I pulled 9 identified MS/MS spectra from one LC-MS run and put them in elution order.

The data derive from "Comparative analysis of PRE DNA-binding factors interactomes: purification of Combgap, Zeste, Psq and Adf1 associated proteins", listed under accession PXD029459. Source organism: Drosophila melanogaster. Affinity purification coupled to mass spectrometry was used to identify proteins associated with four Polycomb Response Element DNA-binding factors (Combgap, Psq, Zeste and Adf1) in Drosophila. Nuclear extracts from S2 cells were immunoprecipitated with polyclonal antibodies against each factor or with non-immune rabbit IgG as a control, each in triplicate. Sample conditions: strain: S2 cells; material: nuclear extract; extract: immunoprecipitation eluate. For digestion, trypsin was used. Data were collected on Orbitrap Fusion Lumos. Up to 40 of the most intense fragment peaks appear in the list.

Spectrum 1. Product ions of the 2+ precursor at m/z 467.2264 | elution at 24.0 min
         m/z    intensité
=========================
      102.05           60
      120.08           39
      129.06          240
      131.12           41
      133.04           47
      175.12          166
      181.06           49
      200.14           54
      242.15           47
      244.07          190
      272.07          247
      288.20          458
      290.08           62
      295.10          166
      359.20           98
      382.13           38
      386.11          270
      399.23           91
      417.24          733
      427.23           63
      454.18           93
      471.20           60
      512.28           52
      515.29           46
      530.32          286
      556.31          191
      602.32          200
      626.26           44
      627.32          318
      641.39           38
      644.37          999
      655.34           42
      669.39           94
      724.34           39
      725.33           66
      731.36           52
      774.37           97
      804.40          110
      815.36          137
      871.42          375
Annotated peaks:
  102.05 a1
  133.04 immonium C(cam)
  175.12 y1
  272.07 b2-H2O
  288.20 y2
  290.08 b2
  386.11 b3-H2O
  399.23 y3-H2O
  417.24 y3
  530.32 y4
  644.37 y5
  804.40 y6
Proposed peptide: EC[+57.0215]NIELR - 99%
Precursor neutral mass: 932.438 Da | Order taken from the database: none

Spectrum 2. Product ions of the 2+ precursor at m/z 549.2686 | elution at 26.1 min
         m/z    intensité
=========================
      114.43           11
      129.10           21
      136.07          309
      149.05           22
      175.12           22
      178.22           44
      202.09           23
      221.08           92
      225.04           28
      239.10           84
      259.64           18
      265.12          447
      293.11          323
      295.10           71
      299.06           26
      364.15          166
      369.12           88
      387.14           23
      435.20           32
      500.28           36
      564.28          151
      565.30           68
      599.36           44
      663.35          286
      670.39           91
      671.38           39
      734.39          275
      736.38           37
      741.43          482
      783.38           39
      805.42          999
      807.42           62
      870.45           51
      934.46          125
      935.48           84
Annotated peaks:
  136.07 immonium Y
  175.12 y1
  265.12 a2
  293.11 b2
  364.15 b3
  500.28 y4-CH4SO
  564.28 y4
  663.35 y5
  670.39 y6-CH4SO
  734.39 y6
  741.43 y7-CH4SO
  805.42 y7
  934.46 y8
Proposed peptide: YEAAVEM[+15.9949]IR - 99%
Precursor neutral mass: 1096.523 Da | Order taken from the database: E6-I8

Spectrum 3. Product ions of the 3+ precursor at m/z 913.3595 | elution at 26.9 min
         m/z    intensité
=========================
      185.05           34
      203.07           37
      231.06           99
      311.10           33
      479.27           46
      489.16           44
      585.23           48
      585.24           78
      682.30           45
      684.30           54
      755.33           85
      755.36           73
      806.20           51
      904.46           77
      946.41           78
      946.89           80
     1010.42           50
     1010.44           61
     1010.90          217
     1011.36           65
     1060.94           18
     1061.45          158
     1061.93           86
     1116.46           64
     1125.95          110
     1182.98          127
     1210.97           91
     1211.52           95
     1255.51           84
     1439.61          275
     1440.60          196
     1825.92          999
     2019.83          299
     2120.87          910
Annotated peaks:
  203.07 a2
  231.06 b2
  489.16 b5
  585.23 y4
  684.30 y5
  755.33 y6
  1010.42 y18++
  1060.94 y19++
  1116.46 y20-H2O++
  1210.97 y22++
  1439.61 y12
  2019.83 y18
  2120.87 y19
Proposed peptide: DDSGNETGAGEHEPEEDDVAVC[+57.0215]YDK - 90%
Precursor neutral mass: 2737.057 Da | Order taken from the database: G4-N5, G8-E13, P14-V19, C22-K25

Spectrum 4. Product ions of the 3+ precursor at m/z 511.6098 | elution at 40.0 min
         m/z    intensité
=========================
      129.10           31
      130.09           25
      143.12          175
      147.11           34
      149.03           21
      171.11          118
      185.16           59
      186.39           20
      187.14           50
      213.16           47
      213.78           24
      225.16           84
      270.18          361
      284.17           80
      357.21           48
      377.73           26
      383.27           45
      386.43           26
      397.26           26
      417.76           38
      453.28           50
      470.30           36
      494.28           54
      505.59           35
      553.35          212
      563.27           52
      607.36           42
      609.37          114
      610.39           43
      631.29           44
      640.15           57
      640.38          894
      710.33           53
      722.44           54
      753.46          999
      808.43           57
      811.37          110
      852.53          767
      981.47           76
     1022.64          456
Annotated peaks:
  129.10 y1-H2O
  130.09 y1-NH3
  147.11 y1
  453.28 b4
  563.27 y4
  609.37 b6
  710.33 y5
  722.44 b7
  811.37 y6
  981.47 y8
Proposed peptide: KPLNVGLTM[+15.9949]EWTK - 90%
Precursor neutral mass: 1531.808 Da | Order taken from the database: K1-N4, E10-T12

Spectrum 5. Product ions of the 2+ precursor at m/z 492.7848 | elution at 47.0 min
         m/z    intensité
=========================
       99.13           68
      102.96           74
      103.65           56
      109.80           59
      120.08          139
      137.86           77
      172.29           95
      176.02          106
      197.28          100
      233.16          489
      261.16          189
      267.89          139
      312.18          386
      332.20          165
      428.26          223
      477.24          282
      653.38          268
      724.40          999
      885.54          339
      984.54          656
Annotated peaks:
  120.08 immonium F
  233.16 a2
  261.16 b2
  312.18 y2
  332.20 b3
  653.38 y5
  724.40 y6
Proposed peptide: LFALLDHR - 90%
Precursor neutral mass: 983.555 Da | Order taken from the database: L1-F2, L4-D6, H7-R8

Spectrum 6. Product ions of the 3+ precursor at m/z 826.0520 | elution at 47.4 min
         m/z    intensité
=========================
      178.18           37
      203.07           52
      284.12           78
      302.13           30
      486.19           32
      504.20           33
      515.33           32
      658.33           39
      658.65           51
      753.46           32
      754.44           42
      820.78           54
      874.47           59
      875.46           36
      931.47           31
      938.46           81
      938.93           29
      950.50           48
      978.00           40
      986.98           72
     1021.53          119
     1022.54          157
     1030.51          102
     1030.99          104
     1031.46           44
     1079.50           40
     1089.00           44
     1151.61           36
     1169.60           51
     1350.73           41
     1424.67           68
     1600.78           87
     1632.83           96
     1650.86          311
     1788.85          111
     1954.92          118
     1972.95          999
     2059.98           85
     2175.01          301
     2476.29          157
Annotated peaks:
  203.07 b2
  284.12 b3-H2O
  302.13 b3
  504.20 b5
  515.33 y4
  938.46 y17++
  986.98 y18++
  1079.50 y20-NH3++
  1151.61 y10-H2O
  1600.78 y14
  1788.85 y16
  1954.92 y18-H2O
  1972.95 y18
  2059.98 y19
  2175.01 y20
Proposed peptide: DSVDSPSSTTNTDSSELTHILNR - 90%
Precursor neutral mass: 2475.134 Da | Order taken from the database: D1-S2, S8-T9, T10-H19, I20-R23

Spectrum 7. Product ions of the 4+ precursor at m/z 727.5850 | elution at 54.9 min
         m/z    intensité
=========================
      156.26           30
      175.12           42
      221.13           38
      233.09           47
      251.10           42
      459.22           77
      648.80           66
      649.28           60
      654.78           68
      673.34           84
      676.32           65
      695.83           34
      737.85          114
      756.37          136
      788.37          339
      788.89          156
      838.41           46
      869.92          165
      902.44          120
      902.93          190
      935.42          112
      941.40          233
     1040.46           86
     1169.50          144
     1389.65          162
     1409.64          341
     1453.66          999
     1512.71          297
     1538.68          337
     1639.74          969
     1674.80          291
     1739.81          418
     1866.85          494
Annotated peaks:
  175.12 y1
  251.10 a2
  459.22 y7-H2O++
  648.80 y10++
  676.32 b12-H2O++
  869.92 y14++
  935.42 y7
  941.40 b8
  1040.46 b9
  1169.50 b10
  1409.64 y11
  1538.68 y12
  1639.74 y13
  1674.80 y14-CH4SO
Proposed peptide: YDTNKDGFVEVTELM[+15.9949]VDM[+15.9949]NLDRDR - 90%
Precursor neutral mass: 2906.311 Da | Order taken from the database: Y1-F8, M15-D17, M18-D23

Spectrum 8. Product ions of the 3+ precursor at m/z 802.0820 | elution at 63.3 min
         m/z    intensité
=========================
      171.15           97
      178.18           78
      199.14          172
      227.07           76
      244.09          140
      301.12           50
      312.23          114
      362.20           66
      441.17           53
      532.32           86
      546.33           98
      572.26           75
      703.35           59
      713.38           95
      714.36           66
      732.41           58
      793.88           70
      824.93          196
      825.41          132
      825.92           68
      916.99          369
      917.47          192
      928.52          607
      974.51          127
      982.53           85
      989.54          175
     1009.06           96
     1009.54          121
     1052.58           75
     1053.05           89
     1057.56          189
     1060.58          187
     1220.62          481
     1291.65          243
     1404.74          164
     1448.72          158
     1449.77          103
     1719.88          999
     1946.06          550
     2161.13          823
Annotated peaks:
  227.07 b2-NH3
  244.09 b2
  301.12 b3
  441.17 b5-H2O
  572.26 b6
  703.35 b15-NH3++
  713.38 y6
  824.93 y16++
  825.41 b9-H2O
  916.99 y18++
  982.53 y9
  1009.06 y20++
  1052.58 y21++
  1448.72 y14
  1719.88 y17
  1946.06 y19
  2161.13 y22
Proposed peptide: DQGSALIASLGGSHQLGVSFGQFK - 90%
Precursor neutral mass: 2403.224 Da | Order taken from the database: D1-Q2, S9-L10, G11-Q15, L16-V18, S19-K24

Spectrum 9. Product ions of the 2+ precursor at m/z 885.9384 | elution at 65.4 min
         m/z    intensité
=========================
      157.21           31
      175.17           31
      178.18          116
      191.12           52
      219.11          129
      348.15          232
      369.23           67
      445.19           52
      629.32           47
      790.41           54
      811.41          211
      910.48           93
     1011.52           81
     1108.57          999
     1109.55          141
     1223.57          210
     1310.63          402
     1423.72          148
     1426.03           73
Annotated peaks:
  191.12 a2
  219.11 b2
  348.15 b3
  445.19 internal ELSD
  811.41 y7
  910.48 y8
  1011.52 y9
  1108.57 y10
  1310.63 y12
  1423.72 y13
Proposed peptide: FAELSDPTVGVDFFAR - 90%
Precursor neutral mass: 1769.862 Da | Order taken from the database: F1-A2, S5-D6, G10-R16